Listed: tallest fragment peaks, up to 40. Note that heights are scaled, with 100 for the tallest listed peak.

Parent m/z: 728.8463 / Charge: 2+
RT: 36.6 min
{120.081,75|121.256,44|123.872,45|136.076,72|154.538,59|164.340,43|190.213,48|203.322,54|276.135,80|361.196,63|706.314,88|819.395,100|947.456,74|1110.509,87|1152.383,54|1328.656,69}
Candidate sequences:
1. AFGAYQISEEWR | high
Modified residues: none
Theoretical neutral mass: 1455.6783 Da
Mass error: -0.2 ppm
Matched intensity: 60%
Backbone bonds with an ion: 6 of 11
Precursor neutral mass: 1455.678 Da
Stretches of unproven order: A1-G3, S8-E10, W11-R12
Identified fragments: 361.196 -> y2; 706.314 -> y5; 819.395 -> y6; 947.456 -> y7; 1110.509 -> y8; 276.135 -> b3; 120.081 -> Imm-F; 136.076 -> Imm-Y

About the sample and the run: Proteins were digested with trypsin. Spectra were recorded on Q Exactive using HCD fragmentation.